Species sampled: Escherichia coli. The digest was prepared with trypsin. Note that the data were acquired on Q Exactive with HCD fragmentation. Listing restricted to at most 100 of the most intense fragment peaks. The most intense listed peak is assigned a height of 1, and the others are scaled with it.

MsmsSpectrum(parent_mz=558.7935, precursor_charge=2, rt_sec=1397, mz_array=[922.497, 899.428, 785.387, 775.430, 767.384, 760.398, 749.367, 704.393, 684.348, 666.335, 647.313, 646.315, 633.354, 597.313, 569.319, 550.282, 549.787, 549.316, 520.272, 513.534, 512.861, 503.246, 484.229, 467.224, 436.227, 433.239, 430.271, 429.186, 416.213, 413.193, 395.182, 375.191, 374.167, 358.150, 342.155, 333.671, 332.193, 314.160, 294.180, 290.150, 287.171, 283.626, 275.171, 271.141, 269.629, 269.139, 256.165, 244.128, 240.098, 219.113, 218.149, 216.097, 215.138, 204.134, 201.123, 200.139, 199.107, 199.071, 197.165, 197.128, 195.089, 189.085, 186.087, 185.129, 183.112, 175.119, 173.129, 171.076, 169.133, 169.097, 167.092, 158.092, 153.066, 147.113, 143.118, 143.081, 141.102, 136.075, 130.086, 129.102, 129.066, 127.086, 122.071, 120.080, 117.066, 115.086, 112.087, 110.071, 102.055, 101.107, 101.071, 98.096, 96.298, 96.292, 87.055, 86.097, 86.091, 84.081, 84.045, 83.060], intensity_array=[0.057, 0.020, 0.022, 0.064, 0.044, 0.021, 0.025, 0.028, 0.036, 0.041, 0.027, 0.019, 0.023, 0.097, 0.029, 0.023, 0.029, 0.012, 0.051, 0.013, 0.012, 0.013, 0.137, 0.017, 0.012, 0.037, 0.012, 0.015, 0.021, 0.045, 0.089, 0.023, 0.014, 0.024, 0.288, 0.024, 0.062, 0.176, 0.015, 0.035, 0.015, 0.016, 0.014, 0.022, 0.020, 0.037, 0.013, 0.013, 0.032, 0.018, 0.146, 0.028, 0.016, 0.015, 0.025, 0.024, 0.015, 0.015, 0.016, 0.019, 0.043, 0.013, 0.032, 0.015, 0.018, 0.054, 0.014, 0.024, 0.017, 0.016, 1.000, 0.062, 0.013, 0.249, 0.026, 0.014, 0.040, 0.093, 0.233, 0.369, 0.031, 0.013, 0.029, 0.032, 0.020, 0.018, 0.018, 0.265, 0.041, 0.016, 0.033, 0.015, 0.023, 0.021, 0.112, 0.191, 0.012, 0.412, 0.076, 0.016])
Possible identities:
  [+57.0215]-HFAALSTNAK - 65%
  H[+57.0215]FAALSTNAK - 25%
Localization is not certain.
Protein's organism: Escherichia coli
Interpreted peaks under the best match: 147.113 [y1] | 218.149 [y2] | 332.193 [y3] | 433.239 [y4] | 520.272 [y5] | 633.354 [y6] | 704.393 [y7] | 775.430 [y8] | 922.497 [y9] | 195.089 [b1] | 342.155 [b2] | 413.193 [b3] | 484.229 [b4] | 597.313 [b5] | 684.348 [b6] | 785.387 [b7] | 899.428 [b8] | 129.102 [y1-H2O] | 130.086 [y1-NH3] | 200.139 [y2-H2O] | 201.123 [y2-NH3] | 416.213 [y4-NH3] | 503.246 [y5-NH3] | 395.182 [b3-H2O] | 666.335 [b6-H2O] | 333.671 [b6-H2O²⁺] | 767.384 [b7-H2O] | 167.092 [a1] | 314.160 [a2] | 569.319 [a5] | 549.787 [parent-H2O²⁺] | 550.282 [parent-NH3²⁺] | 115.086 [AA-CO internal] | 143.081 [AA internal] | 158.092 [NA-CO internal] | 171.076 [ST-H2O internal] | 185.129 [AL internal] | 186.087 [NA internal] | 189.085 [ST internal] | 216.097 [TN internal] | 219.113 [FA internal] | 256.165 [AAL internal] | 290.150 [FAA internal] | 374.167 [STNA internal] | 84.081 [immonium K-NH3] | 86.097 [immonium L/I] | 87.055 [immonium N] | 101.107 [immonium K] | 110.071 [immonium H] | 120.080 [immonium F]